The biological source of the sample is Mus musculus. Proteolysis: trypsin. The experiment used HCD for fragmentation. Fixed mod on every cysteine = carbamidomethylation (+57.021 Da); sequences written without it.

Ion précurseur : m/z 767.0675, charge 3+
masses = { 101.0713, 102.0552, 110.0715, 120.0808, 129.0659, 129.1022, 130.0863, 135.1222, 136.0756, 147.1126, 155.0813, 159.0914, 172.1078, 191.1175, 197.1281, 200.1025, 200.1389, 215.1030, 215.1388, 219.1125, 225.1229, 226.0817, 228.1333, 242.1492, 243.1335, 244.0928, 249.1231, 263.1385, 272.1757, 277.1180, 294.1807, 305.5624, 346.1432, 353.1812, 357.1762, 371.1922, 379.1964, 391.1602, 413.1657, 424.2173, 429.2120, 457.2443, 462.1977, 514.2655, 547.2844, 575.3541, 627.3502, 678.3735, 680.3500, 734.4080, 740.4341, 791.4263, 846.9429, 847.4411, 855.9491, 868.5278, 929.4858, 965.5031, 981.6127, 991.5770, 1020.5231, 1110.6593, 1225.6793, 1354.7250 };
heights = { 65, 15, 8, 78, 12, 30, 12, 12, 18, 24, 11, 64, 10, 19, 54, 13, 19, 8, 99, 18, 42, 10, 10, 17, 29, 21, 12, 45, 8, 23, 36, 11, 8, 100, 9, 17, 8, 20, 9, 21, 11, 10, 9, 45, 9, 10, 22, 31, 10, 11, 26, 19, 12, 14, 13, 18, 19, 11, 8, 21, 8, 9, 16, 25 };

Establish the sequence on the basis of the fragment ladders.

Since the precursor at m/z 767.0675 has charge 3+, its neutral mass is 2298.181 Da.

y ions: C-terminus first, starting mass water plus a proton (19.018):
y1 147.1126: +128.0948 = K
y2 294.1807: +147.0681 = F
y3 457.2443: +163.0636 = Y
y4 514.2655: +57.0212 = G
y5 627.3502: +113.0847 = L/I
y6 740.4341: +113.0839 = L/I
y7 868.5278: +128.0937 = K
y8 981.6127: +113.0849 = L/I
y9 1110.6593: +129.0466 = E
y10 1225.6793: +115.0200 = D
y11 1354.7250: +129.0457 = E
Remainder from the last y ion to MH+: 944.46 = a gap that this step does not resolve

The b ions, taken from the N-terminus, build up from a proton (1.007):
b2 243.1335: +242.1262 = a gap that may be E + L/I, or K + N (this step gives no order)
b3 371.1922: +128.0587 = Q

Given the precursor mass, the b ion at 371.1922 and the y ion at 1354.7250 break bonds that are 574.28 apart: a gap that this step does not resolve

Sequence with mass gaps: [gap 242.1262]Q[gap 574.28]EDELKLLGYFK. Leu and Ile weigh the same, so both are written L.

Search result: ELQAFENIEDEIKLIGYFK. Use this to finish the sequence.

The gap of 242.1262 is EL, calculated 242.127.
The gap of 574.28 is AFENI, calculated 574.275.
Whole peptide: calculated 2298.178 Da, measured 2298.181.

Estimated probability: 99%
Interpreted peaks: 353.1812 b3-H2O, 215.1388 a2, 120.0808 imm. F, 101.0713 imm. Q, 514.2655 y4, 225.1229 b2-H2O, 294.1807 y2, 129.1022 y1-H2O, 243.1335 b2, 740.4341 y6, 1354.7250 y11, 147.1126 y1, 277.1180 int. FE, 627.3502 y5, 424.2173 b4-H2O, 244.0928 int. EN, 391.1602 int. FEN, 200.1389 int. NI-CO, 929.4858 y15++, 191.1175 int. AF-CO, 791.4263 y13++, 219.1125 int. AF, 136.0756 imm. Y, 868.5278 y7, 242.1492 int. LQ, 371.1922 b3, 1225.6793 y10, 102.0552 a1, 847.4411 y14-NH3++, 855.9491 y14++, 200.1025 int. QA, 846.9429 y14-H2O++, 249.1231 y4-NH3++, 130.0863 y1-NH3, 734.4080 y12++, 172.1078 int. QA-CO, 457.2443 y3, 228.1333 int. NI, 226.0817 int. EN-H2O, 1110.6593 y9, 357.1762 int. ENI, 462.1977 int. AFEN, 1020.5231 y17-NH3++, 981.6127 y8